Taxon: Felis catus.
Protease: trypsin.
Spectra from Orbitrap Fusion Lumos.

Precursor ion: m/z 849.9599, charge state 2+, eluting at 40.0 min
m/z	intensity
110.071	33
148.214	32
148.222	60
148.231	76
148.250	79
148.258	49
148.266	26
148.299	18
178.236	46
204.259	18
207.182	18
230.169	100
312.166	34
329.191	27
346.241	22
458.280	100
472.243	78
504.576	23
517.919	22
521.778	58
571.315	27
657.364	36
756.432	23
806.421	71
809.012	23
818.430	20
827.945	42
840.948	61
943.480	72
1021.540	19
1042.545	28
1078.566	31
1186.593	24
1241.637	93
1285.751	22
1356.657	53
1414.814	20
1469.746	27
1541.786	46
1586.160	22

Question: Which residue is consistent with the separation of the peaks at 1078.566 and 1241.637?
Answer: With a residue mass of 163.063, tyrosine (Y) matches the gap of 163.071.

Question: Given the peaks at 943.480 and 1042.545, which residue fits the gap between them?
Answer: Gap: 99.065 | Match: valine (V) | Residue mass: 99.068

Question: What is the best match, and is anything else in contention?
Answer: [TMT6plex]-LDYGQHVVAGTPGR
ID confidence: 99%

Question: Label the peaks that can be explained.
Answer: 329.19 [y3 +PGR]; 657.36 [y7]; 756.43 [y8 +V]; 1021.54 [y10 +QH]; 1078.57 [y11 +G]; 1241.64 [y12 +Y]; 1356.66 [y13 +D]; 458.28 [b2 +[TMT6plex]-LD]; 806.42 [b5 +YGQ]; 943.48 [b6 +H]; 1042.55 [b7 +V]; 521.78 [b7++]; 571.32 [b8++ +V]; 312.17 [y3-NH3]; 840.95 [parent-H2O++]; 110.07 [imm(H)]; 230.17 [cleaved tag]

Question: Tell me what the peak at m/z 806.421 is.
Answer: m/z 806.421 is due to b5, that is, the first 5 residues (LDYGQ), charge 1+.

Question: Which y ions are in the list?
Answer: y3, y7, y8, y10, y11, y12 and y13.